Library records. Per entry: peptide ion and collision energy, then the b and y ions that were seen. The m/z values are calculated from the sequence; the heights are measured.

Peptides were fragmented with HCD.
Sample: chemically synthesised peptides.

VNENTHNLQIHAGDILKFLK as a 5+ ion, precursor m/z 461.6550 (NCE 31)
147.113 ; intensité 784 "y1"
214.119 ; intensité 196 "b2"
260.197 ; intensité 585 "y2"
268.184 ; intensité 88 "y4++"
324.726 ; intensité 133 "y5++"
348.159 ; intensité 19 "b6++"
381.229 ; intensité 149 "y10+++"
381.268 ; intensité 344 "y6++"
407.265 ; intensité 927 "y3"
418.924 ; intensité 80 "y11+++"
438.781 ; intensité 29 "y7++"
467.292 ; intensité 91 "y8++"
499.305 ; intensité 28 "y13+++"
502.811 ; intensité 324 "y9++"
535.360 ; intensité 1000 "y4"
571.340 ; intensité 833 "y10++"
583.005 ; intensité 377 "y15+++"
616.688 ; intensité 201 "y16+++"
627.882 ; intensité 282 "y11++"
648.444 ; intensité 439 "y5"
654.702 ; intensité 143 "y17+++"
691.911 ; intensité 89 "y12++"
697.716 ; intensité 60 "y18+++"
748.453 ; intensité 73 "y13++"
761.528 ; intensité 115 "y6"
772.366 ; intensité 93 "b14++"
805.475 ; intensité 184 "y14++"
874.004 ; intensité 103 "y15++"
876.555 ; intensité 31 "y7"
933.577 ; intensité 281 "y8"
1004.614 ; intensité 354 "y9"
1141.673 ; intensité 84 "y10"

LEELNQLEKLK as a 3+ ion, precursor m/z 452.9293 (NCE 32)
147.113 ; intensité 663 "y1"
243.134 ; intensité 1000 "b2"
260.197 ; intensité 598 "y2"
372.177 ; intensité 390 "b3"
388.292 ; intensité 504 "y3"
436.764 ; intensité 355 "y7++"
493.306 ; intensité 380 "y8++"
517.334 ; intensité 762 "y4"
557.827 ; intensité 388 "y9++"
599.304 ; intensité 62 "b5"
622.348 ; intensité 417 "y10++"
630.419 ; intensité 757 "y5"
727.362 ; intensité 122 "b6"
758.477 ; intensité 354 "y6"
872.520 ; intensité 769 "y7"
985.604 ; intensité 218 "y8"
1097.584 ; intensité 51 "b9"

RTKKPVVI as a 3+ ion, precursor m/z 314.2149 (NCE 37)
132.102 ; intensité 930 "y1"
231.170 ; intensité 133 "y2"
257.677 ; intensité 216 "b4++"
258.156 ; intensité 188 "b2"
306.203 ; intensité 336 "b5++"
342.244 ; intensité 219 "y6++"
355.737 ; intensité 279 "b6++"
386.251 ; intensité 489 "b3"
514.346 ; intensité 1000 "b4"
611.399 ; intensité 147 "b5"

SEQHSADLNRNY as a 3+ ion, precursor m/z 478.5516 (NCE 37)
182.081 ; intensité 218 "y1"
217.082 ; intensité 282 "b2"
241.603 ; intensité 36 "b4++"
296.124 ; intensité 37 "y2"
378.151 ; intensité 44 "b7++"
452.225 ; intensité 194 "y3"
482.199 ; intensité 143 "b4"
545.257 ; intensité 76 "y9++"
566.268 ; intensité 1000 "y4"
569.231 ; intensité 127 "b5"
569.765 ; intensité 36 "b10++"
679.352 ; intensité 519 "y5"
755.295 ; intensité 365 "b7"
794.379 ; intensité 348 "y6"
865.416 ; intensité 234 "y7"
952.448 ; intensité 540 "y8"
1089.507 ; intensité 57 "y9"

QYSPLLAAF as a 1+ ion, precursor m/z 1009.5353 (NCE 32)
166.086 ; intensité 103 "y1"
237.123 ; intensité 313 "y2"
292.129 ; intensité 958 "b2"
308.160 ; intensité 79 "y3"
379.161 ; intensité 1000 "b3"
421.245 ; intensité 150 "y4"
476.214 ; intensité 147 "b4"
589.298 ; intensité 399 "b5"
631.381 ; intensité 598 "y6"
702.382 ; intensité 239 "b6"
718.413 ; intensité 83 "y7"
773.419 ; intensité 206 "b7"
844.456 ; intensité 91 "b8"

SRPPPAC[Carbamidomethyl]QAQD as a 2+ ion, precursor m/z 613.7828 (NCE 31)
134.045 ; intensité 35 "y1"
244.140 ; intensité 1000 "b2"
262.103 ; intensité 287 "y2"
268.153 ; intensité 47 "b5++"
303.672 ; intensité 73 "b6++"
333.140 ; intensité 97 "y3"
341.193 ; intensité 37 "b3"
383.687 ; intensité 143 "b7++"
438.246 ; intensité 36 "b4"
447.716 ; intensité 302 "b8++"
461.199 ; intensité 22 "y4"
483.235 ; intensité 616 "b9++"
535.299 ; intensité 36 "b5"
547.264 ; intensité 228 "b10++"
606.336 ; intensité 401 "b6"
621.230 ; intensité 32 "y5"
766.366 ; intensité 291 "b7"
789.320 ; intensité 65 "y7"
886.372 ; intensité 99 "y8"
894.425 ; intensité 413 "b8"
965.462 ; intensité 617 "b9"
983.425 ; intensité 752 "y9"
1093.521 ; intensité 19 "b10"

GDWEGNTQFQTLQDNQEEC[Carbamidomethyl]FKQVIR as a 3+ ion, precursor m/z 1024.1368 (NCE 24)
175.119 ; intensité 99 "y1"
288.203 ; intensité 63 "y2"
359.135 ; intensité 296 "b3"
387.271 ; intensité 67 "y3"
475.766 ; intensité 38 "y7++"
488.178 ; intensité 266 "b4"
515.330 ; intensité 88 "y4"
540.287 ; intensité 50 "y8++"
545.199 ; intensité 87 "b5"
604.808 ; intensité 40 "y9++"
643.425 ; intensité 36 "y5"
659.242 ; intensité 104 "b6"
668.838 ; intensité 39 "y10++"
725.859 ; intensité 112 "y11++"
760.290 ; intensité 144 "b7"
783.372 ; intensité 220 "y12++"
790.493 ; intensité 29 "y6"
847.402 ; intensité 353 "y13++"
888.348 ; intensité 81 "b8"
903.944 ; intensité 295 "y14++"
950.524 ; intensité 34 "y7"
954.468 ; intensité 528 "y15++"
1035.417 ; intensité 56 "b9"
1079.567 ; intensité 51 "y8"
1092.031 ; intensité 847 "y17++"
1156.060 ; intensité 414 "y18++"
1163.475 ; intensité 29 "b10"
1206.584 ; intensité 500 "y19++"
1208.609 ; intensité 29 "y9"
1263.606 ; intensité 288 "y20++"
1292.116 ; intensité 1000 "y21++"
1342.570 ; intensité 21 "b22++"
1356.638 ; intensité 195 "y22++"
1377.607 ; intensité 26 "b12"
1449.677 ; intensité 22 "y23++"
1450.711 ; intensité 55 "y11"
1565.738 ; intensité 36 "y12"
1693.796 ; intensité 21 "y13"